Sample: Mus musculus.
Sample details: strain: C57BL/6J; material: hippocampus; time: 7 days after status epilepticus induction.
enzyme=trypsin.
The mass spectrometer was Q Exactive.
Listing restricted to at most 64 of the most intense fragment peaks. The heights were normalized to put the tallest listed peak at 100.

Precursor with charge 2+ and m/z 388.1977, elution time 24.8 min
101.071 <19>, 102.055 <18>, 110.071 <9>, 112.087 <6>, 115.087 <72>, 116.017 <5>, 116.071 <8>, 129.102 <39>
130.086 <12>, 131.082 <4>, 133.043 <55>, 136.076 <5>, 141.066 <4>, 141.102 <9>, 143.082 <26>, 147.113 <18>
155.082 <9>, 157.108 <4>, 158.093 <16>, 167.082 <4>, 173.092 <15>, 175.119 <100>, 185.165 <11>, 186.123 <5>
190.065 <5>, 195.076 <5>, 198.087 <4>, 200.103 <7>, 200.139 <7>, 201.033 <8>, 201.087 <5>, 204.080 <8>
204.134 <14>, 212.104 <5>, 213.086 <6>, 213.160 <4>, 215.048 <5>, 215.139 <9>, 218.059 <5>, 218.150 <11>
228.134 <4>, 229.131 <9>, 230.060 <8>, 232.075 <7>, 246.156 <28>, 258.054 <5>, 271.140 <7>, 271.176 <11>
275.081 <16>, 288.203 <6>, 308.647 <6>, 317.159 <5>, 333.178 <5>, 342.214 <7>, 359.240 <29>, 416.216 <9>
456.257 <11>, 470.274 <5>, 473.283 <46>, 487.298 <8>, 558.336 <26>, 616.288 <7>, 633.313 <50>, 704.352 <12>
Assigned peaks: 175.119 -> y1; 115.087 -> a2; 133.043 -> C(cam) immonium; 633.313 -> y5; 473.283 -> y4; 359.240 -> y3; 246.156 -> y2; 143.082 -> b2; 158.093 -> y1-NH3; 275.081 -> int. C(cam)N; 704.352 -> y6; 456.257 -> y4-NH3; 229.131 -> y2-NH3; 204.080 -> int. AC(cam)-CO; 232.075 -> int. AC(cam); 342.214 -> y3-NH3; 616.288 -> y5-NH3; 200.139 -> int. NL-CO; 112.087 -> R-NH3 immonium; 308.647 -> y5-NH3++; 317.159 -> y5++; 228.134 -> int. NL; 157.108 -> y1-H2O
Candidates: {"AAC(cam)NLAR": "very high, 99%"}
Mods: carbamidomethylation on C3
Formula: C30H54N12O10S
Calculated monoisotopic mass: 774.3807 Da
Mass error: +0.2 ppm
Matched intensity: 58%
Backbone bonds with an ion: 6 of 6
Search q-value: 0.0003
Organism: Mus musculus